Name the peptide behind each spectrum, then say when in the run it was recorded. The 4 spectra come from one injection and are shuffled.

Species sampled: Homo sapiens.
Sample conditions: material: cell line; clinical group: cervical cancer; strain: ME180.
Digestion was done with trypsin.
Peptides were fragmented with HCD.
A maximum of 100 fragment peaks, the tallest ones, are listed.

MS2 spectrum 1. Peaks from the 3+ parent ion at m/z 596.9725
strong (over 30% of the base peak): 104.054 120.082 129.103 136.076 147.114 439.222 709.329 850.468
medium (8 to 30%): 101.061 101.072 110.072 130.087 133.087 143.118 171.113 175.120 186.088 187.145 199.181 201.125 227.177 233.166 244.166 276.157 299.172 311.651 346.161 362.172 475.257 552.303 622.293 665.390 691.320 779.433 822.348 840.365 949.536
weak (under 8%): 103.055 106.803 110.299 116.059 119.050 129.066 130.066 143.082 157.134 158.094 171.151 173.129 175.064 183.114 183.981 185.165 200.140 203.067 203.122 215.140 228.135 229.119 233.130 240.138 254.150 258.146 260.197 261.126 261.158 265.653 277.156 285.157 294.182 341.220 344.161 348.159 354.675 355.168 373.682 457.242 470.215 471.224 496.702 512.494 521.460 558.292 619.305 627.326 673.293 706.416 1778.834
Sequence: PYTLM[Oxidation]SMVANLLYEK
Match probability: 0.99
Interpreted peaks: y1 147.114; y2 276.157; y3 439.222; y4 552.303; y5 665.390; y6 779.433; y7 850.468; y8 949.536; b2 261.126; b3 362.172; b4 475.257; b5 622.293; b6 709.329; b7 840.365; y1-H2O 129.103; y1-NH3 130.087; y2-H2O 258.146; b3-H2O 344.161; b4-H2O 457.242; b5-CH4SO 558.292; b6-H2O 691.320; a2 233.130; int VA-CO 143.118; int AN-CO 158.094; int VA 171.113; int AN 186.088; int TL-CO 187.145; int LL-CO 199.181; int NL-CO 200.140; int TL 215.140; int LL 227.177; int NL 228.135; int LY 277.156; int VAN 285.157; int ANL 299.172; int NLL 341.220; int LM[Oxidation]S 348.159; immonium M 104.054; immonium Y 136.076
Elution time: 238.1 minutes

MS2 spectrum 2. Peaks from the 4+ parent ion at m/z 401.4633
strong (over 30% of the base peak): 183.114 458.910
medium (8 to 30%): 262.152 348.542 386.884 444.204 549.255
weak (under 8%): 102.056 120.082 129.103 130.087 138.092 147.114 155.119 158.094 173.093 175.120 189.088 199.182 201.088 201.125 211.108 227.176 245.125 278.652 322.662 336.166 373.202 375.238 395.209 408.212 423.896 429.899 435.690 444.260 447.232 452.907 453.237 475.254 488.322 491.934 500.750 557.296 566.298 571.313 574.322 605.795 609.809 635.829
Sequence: EVSEDRRQDLLSR
Match probability: 0.99
Interpreted peaks: y1 175.120; y2 262.152; y3 375.238; y4 488.322; y7 2+ 444.260; y8 3+ 348.542; y9 3+ 386.884; y10 3+ 429.899; y11 3+ 458.910; y12 3+ 491.934; b8 2+ 500.750; y1-NH3 158.094; y2-NH3 245.125; y9-NH3 2+ 571.313; y10-NH3 2+ 635.829; b2-H2O 211.108; b9-H2O 2+ 549.255; b10-H2O 2+ 605.795; a1 102.056; a2 201.125; int LL-CO 199.182; int LL 227.176
Elution time: 53.7 minutes

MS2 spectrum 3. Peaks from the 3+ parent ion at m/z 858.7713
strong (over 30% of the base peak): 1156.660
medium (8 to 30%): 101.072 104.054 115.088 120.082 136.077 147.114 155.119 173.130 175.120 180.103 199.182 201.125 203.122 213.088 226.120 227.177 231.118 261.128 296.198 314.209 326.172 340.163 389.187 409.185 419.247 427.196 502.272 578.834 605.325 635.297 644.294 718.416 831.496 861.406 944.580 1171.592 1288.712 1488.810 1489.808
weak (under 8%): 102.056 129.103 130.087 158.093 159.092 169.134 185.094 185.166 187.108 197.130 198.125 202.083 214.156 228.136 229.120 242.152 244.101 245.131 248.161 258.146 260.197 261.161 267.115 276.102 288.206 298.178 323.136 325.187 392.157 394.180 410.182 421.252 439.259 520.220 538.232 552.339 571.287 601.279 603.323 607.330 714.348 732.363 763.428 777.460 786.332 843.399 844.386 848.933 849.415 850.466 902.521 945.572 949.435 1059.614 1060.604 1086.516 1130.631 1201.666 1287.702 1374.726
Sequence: LM[Oxidation]QLTEEPQNSMPDIIIWMIR
Match probability: 0.99
Interpreted peaks: y1 175.120; y2 288.206; y3 419.247; y4 605.325; y5 718.416; y6 831.496; y7 944.580; y8 1059.614; y9 1156.660; y9 2+ 578.834; y10 1287.702; y11 1374.726; b2 261.128; b3 389.187; b4 502.272; b5 603.323; b6 732.363; b7 861.406; b9 1086.516; y1-NH3 158.093; y14-NH3 2+ 848.933; b2-CH4SO 197.130; b3-CH4SO 325.187; b6-H2O 714.348; b7-H2O 843.399; b7-NH3 844.386; int PDI 326.172; int PQN 340.163; int PQNS 427.196; int PDII 439.259; int PDIII 552.339; immonium Q 101.072; immonium E 102.056; immonium M 104.054; immonium W 159.092
Elution time: 244.8 minutes

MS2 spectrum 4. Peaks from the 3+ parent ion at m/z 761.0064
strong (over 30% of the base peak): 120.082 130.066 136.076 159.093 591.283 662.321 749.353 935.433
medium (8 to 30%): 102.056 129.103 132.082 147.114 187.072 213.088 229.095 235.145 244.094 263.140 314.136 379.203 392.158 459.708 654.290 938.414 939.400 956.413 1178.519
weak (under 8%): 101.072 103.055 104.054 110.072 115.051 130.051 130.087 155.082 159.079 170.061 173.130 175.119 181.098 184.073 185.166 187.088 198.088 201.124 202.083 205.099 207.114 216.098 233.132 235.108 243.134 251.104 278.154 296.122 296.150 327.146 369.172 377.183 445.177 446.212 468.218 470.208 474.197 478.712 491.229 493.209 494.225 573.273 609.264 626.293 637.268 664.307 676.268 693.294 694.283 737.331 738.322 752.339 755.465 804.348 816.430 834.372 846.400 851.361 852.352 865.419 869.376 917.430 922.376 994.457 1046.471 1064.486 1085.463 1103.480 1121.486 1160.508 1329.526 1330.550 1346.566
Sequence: YVNNYTNSFGGEWSAPDTMK
Match probability: 0.99
Interpreted peaks: y1 147.114; y2 278.154; y3 379.203; y4 494.225; y5 591.283; y6 662.321; y7 749.353; y8 935.433; y8 2+ 468.218; y9 1064.486; y10 1121.486; y11 1178.519; b2 263.140; b3 377.183; b4 491.229; b5 654.290; b7 869.376; b8 956.413; b9 1103.480; b10 1160.508; b12 1346.566; y1-H2O 129.103; y1-NH3 130.087; y3-H2O 2+ 181.098; y5-H2O 573.273; y8-H2O 917.430; y8-NH3 2+ 459.708; y9-H2O 1046.471; b4-NH3 474.197; b5-NH3 637.268; b6-H2O 737.331; b7-NH3 852.352; b8-H2O 938.414; b9-H2O 1085.463; a2 235.145; a5 626.293; int GG 115.051; int SA 159.079; int NS-H2O 184.073; int GE 187.072; int TN-H2O 198.088; int NS 202.083; int FG 205.099; int SF-CO 207.114; int PD 213.088; int TN 216.098; int NN 229.095; int SF 235.108; int GGE 244.094; int PDT 314.136; int NNY 392.158; int PDTM 445.177; int NNYT 493.209; immonium E 102.056; immonium M 104.054; immonium F 120.082; immonium Y 136.076; immonium W 159.093
Elution time: 158.7 minutes